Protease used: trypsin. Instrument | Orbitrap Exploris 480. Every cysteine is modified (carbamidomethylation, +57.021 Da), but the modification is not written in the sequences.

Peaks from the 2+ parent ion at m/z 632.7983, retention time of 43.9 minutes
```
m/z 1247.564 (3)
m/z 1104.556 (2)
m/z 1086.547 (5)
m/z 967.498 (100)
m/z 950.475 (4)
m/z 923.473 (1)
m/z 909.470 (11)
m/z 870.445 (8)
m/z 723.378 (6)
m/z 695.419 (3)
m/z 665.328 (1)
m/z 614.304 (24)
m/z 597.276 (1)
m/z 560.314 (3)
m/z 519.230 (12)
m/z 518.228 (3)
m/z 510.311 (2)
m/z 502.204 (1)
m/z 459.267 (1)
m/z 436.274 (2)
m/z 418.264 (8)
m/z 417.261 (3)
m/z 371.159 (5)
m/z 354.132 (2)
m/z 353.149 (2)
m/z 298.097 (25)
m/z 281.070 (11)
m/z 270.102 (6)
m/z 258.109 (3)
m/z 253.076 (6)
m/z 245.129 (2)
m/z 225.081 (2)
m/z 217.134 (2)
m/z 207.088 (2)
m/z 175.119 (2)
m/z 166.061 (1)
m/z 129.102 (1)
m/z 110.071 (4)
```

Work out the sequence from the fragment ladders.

Neutral mass 1263.582 Da (precursor m/z 632.7983, 2+).

y ions: C-terminus first, starting mass water plus a proton (19.018):
y1 175.119: +156.101 = R
y 459.267: +284.148 = a mass that would fit Q + R
y 560.314: +101.047 = T
y 723.378: +163.064 = Y
y 870.445: +147.067 = F
y 967.498: +97.053 = P
y 1104.556: +137.058 = H
MH+ minus the last y ion: 160.03 = C(+57.02)

That gives CHPFYT(284.148 Da)R; these steps do not settle the rest.

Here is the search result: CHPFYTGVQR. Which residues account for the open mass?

GVQ weighs 284.148, for the gap of 284.148.
Its calculated mass is 1263.582 Da, and the precursor gives 1263.582.

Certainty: 99%
Peak labels:
110.071 H immonium
175.119 y1
217.134 internal PF-CO
245.129 internal PF
270.102 a2
298.097 b2
459.267 y4
560.314 y5
665.328 internal PFYTGV
723.378 y6
870.445 y7
950.475 y8-NH3
967.498 y8
1086.547 y9-H2O
1104.556 y9